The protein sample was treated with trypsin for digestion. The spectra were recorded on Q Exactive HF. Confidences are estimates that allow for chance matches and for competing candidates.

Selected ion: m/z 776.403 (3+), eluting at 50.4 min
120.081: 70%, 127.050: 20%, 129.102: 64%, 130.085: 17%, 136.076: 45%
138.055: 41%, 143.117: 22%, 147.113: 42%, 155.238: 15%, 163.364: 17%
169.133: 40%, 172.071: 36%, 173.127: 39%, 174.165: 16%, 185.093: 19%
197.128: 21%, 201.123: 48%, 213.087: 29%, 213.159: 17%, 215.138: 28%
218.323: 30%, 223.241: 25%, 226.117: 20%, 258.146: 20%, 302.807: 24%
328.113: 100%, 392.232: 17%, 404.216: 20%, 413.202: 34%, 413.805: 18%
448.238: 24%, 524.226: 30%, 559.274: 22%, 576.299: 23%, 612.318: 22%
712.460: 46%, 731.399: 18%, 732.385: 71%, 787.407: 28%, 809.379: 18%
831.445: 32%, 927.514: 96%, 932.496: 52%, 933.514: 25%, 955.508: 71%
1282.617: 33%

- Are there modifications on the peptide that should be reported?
  Yes, specifically formylation on K16.

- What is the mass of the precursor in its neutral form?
  2326.187 Da, obtained as 3 × (m/z − 1.00728).

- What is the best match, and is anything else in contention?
  GNANVRFPVPDDITVK(fo)QATEK - 0.90

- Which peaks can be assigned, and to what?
    120.081 imm. F
  129.102 y(1)-H2O
  130.085 y(1)-NH3
  147.113 y(1)
  172.071 b(2)
  258.146 y(2)-H2O
  328.113 internal PDD
  448.238 y(4)
  559.274 y(5)-NH3
  576.299 y(5)
  612.318 b(6)
  732.385 y(6)
  831.445 y(7)
  927.514 a(9)
  932.496 y(8)
  955.508 b(9)
  1282.617 b(12)

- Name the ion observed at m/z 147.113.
  That's y(1) at m/z 147.113, in other words the last residue (K), charge 1+.

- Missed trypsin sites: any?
  Yes: after R6 (1 in all).

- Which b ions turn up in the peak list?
  b2, b6, b9 and b12.